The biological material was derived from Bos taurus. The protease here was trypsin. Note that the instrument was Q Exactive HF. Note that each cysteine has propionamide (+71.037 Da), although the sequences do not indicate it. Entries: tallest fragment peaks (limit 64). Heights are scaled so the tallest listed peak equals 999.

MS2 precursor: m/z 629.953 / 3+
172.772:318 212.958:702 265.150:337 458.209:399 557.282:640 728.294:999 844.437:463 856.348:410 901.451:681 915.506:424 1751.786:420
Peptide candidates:
  GRPM(ox)VISSGMQSM(ox)DTMK (weak)
  GRPM(ox)VISSGMQSMDTM(ox)K (very weak)
Too few site-determining ions to place the modification firmly.
Observed mass: 1886.837 Da
Fragment matches (first sequence):
b5: 557.282
y6: 728.294
b8: 844.437
y7: 856.348
b9: 901.451